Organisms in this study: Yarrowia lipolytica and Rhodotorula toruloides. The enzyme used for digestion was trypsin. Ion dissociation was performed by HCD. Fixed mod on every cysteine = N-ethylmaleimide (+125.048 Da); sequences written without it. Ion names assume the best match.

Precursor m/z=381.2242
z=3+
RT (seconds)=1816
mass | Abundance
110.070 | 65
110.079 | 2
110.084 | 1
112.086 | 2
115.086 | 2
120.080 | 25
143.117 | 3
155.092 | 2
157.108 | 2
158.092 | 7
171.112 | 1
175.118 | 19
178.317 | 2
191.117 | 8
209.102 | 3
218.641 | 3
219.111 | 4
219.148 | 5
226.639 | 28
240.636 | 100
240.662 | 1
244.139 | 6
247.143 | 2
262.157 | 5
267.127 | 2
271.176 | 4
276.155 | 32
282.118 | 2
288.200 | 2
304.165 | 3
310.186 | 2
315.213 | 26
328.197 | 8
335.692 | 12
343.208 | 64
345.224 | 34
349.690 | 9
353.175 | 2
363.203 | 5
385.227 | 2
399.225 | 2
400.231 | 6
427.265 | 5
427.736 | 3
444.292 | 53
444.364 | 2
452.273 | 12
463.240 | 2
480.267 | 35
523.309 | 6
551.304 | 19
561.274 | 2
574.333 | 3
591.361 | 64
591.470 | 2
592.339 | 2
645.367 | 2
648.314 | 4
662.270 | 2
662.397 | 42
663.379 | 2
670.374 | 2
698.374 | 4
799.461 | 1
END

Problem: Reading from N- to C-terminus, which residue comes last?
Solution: Arginine (R).

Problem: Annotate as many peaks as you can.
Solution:
175.118 → y1 +R
288.200 → y2 +L
345.224 → y3 +G
444.292 → y4 +V
591.361 → y5 +F
662.397 → y6 +A
799.461 → y7 +H
400.231 → y7²⁺
244.139 → b2 +RS
343.208 → b3 +V
480.267 → b4 +H
240.636 → b4²⁺
551.304 → b5 +A
276.155 → b5²⁺
698.374 → b6 +F
349.690 → b6²⁺
399.225 → b7²⁺ +V
427.736 → b8²⁺ +G
157.108 → y1-H2O
158.092 → y1-NH3
271.176 → y2-NH3
328.197 → y3-NH3
427.265 → y4-NH3
574.333 → y5-NH3
645.367 → y6-NH3
463.240 → b4-NH3
315.213 → a3
452.273 → a4
523.309 → a5
670.374 → a6
143.117 → GL-CO internal
171.112 → GL internal
191.117 → AF-CO internal
209.102 → HA internal
219.111 → AF internal
219.148 → FV-CO internal
247.143 → FV internal
304.165 → FVG internal
110.070 → imm(H)
112.086 → imm(R-NH3)
120.080 → imm(F)

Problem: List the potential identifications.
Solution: {"RSVHAFVGLR": "99%"}